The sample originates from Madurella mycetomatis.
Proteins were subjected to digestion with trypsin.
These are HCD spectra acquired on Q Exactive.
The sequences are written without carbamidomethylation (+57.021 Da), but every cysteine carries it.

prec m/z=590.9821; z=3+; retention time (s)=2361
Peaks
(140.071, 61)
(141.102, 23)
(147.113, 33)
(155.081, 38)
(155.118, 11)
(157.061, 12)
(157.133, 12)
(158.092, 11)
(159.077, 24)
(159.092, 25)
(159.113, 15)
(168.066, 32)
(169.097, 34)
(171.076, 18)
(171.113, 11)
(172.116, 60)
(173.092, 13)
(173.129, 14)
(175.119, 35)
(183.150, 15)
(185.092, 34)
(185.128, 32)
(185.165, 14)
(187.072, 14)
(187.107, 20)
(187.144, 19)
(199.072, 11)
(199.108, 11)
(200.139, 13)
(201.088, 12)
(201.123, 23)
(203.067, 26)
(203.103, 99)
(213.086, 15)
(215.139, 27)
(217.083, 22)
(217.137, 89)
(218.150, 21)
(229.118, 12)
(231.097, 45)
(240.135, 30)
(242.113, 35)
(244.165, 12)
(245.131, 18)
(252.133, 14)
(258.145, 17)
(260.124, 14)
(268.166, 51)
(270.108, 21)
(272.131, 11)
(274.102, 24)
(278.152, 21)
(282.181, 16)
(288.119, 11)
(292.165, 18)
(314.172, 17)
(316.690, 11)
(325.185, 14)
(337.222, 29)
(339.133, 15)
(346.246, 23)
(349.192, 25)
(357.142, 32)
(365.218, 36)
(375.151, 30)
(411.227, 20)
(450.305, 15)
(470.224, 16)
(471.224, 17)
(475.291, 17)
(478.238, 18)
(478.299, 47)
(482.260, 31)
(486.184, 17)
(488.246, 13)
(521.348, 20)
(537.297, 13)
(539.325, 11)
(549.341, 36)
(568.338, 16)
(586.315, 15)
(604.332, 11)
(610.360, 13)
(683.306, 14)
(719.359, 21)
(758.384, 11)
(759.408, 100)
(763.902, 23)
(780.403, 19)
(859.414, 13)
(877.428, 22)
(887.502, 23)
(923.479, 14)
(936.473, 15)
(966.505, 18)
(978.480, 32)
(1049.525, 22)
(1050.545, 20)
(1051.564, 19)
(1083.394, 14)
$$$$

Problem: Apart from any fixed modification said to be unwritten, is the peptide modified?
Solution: None.

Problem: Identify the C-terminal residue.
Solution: K = lysine.

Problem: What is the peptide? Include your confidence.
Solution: MLPPGLLATGTDEEKAK
P(correct): 99%

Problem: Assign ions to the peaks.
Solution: {"217.137": "a2", "147.113": "y1", "978.480": "y9", "763.902": "y15^2", "346.246": "y3", "201.123": "y2-NH3", "1049.525": "y10", "877.428": "y8", "719.359": "y6", "218.150": "y2", "245.131": "b2", "475.291": "y4", "586.315": "y5-H2O", "200.139": "y2-H2O", "859.414": "y8-H2O", "604.332": "y5"}

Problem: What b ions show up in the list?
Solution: b2.

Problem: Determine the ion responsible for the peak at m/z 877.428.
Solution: m/z 877.428 = y8; the last 8 residues (GTDEEKAK), charge 1+.

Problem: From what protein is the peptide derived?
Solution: Curved DNA-binding protein (MMYC01_202452, A0A175WAI3), residues 161 to 177.